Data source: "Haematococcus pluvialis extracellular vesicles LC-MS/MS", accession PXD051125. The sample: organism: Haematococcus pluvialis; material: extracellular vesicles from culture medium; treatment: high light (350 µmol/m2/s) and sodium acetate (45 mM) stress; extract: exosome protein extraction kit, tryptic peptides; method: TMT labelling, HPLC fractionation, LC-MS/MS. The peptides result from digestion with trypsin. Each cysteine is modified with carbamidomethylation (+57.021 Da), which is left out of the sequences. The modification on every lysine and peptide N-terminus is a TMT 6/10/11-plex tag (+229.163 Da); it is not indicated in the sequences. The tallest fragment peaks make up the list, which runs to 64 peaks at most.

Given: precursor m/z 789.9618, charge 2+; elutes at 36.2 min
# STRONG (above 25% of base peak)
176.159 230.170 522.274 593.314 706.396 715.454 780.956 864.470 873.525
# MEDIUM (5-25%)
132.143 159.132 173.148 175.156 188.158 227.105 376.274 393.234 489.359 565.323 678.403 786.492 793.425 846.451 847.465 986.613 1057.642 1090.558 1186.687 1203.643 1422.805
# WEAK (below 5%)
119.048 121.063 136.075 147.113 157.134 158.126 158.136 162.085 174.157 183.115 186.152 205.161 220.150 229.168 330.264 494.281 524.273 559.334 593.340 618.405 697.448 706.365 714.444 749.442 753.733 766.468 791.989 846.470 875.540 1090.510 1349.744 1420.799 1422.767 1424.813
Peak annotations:
136.08	Y immonium
230.17	intact tag
376.27	y1
393.23	b1
489.36	y2
494.28	a2
522.27	b2
565.32	a3
593.31	b3
618.41	y3
678.40	a4
697.45	y4-18
706.40	b4
715.45	y4
780.96	parent-18^2
786.49	y5
793.43	b5
846.45	b6-18
864.47	b6
873.53	y6
986.61	y7
1057.64	y8
1090.56	b8
1186.69	y9
1203.64	b9
Suggested sequence: YEALSAPEIK, probability 0.99
Mods: only the fixed ones | Elemental formula: C67[13C]8H121N13[15N]2O21 | Intensity explained: 74% | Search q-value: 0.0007 | Neutral mass: 1577.909 Da | Order taken from the database: none